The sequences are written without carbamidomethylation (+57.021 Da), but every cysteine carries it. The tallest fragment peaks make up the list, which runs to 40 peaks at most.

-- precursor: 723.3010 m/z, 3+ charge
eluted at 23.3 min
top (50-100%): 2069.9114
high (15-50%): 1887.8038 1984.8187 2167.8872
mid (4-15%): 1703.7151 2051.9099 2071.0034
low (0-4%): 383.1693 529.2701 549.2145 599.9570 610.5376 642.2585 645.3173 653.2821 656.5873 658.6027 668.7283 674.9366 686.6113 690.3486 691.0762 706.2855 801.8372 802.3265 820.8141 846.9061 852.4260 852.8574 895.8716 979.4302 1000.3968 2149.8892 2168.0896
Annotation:
y4: 529.2701
b12(2+): 642.2585
y13(2+): 801.8372
y15(2+): 895.8716
y7: 1000.3968
y14: 1703.7151
y16: 1887.8038
prec: 2167.8872
Potential peptides:
1. LS(ph)PSTSGPHSHDY(ph)LPQER	probable
Error: +1.8 ppm
Share of listed intensity explained: 34%
Taxon: Homo sapiens
Precursor neutral mass: 2166.881 Da

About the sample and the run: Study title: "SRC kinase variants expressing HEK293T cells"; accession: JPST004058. The sample originates from Homo sapiens. The digesting enzyme was trypsin.